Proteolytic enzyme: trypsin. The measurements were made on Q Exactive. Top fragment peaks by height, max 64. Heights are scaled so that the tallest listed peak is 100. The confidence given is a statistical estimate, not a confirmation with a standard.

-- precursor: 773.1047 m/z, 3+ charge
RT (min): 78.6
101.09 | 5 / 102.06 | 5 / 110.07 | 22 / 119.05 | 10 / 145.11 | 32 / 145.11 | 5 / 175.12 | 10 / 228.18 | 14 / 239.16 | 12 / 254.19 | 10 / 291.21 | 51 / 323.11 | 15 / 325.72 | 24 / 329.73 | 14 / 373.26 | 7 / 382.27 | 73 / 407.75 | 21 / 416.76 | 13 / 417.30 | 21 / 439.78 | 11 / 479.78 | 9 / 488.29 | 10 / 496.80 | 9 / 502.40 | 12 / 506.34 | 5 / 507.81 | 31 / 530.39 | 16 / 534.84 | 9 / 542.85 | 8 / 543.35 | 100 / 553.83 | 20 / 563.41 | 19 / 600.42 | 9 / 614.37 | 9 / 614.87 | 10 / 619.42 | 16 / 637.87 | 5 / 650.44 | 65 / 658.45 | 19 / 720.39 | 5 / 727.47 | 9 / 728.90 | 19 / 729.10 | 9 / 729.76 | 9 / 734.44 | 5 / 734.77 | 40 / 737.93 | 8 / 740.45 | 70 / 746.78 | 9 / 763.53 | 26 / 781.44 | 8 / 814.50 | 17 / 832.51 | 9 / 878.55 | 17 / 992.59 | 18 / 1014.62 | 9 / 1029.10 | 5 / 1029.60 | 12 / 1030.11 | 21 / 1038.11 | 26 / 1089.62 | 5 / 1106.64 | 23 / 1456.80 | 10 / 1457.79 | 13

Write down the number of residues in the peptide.
Number of residues: 15.

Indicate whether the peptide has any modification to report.
Yes (an iTRAQ 4-plex tag on the N-terminus, an iTRAQ 4-plex tag on K1, phosphorylation on S7, an iTRAQ 4-plex tag on K14 and an iTRAQ 4-plex tag on K15).

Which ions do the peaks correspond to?
382.27  y4^2
740.45  prec-H3PO4^3
650.44  y3
291.21  y1
145.11  intact tag
507.81  b7-H3PO4^2
763.53  y4
325.72  y3^2
1106.64  y7
407.75  b5-H2O^2
417.30  b1
553.83  y7^2
563.41  y2
658.45  b3
728.90  b11-H3PO4^2
992.59  y6
814.50  b5-H2O
878.55  y5
530.39  b2
329.73  b3^2
416.76  b5^2
1457.79  b11-H3PO4 13C
502.40  a2
439.78  y5^2
1456.80  b11-H3PO4
614.87  b9-H3PO4^2 13C
488.29  y6-NH3^2
1014.62  b7-H3PO4
496.80  y6^2
614.37  b9-H3PO4^2
832.51  b5
727.47  b4-H2O
781.44  y12-H3PO4^2
737.93  y11-H3PO4^2
373.26  y4-H2O^2
637.87  y9-H3PO4^2
1089.62  y7-NH3
720.39  b10^2

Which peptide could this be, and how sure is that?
{"(itraq4)-K(itraq4)IQSSLS(ph)VNNDISK(itraq4)K(itraq4)": "95%"}

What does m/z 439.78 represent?
It is y5^2 at m/z 439.78: the last 5 residues (DISKK), charge 2+.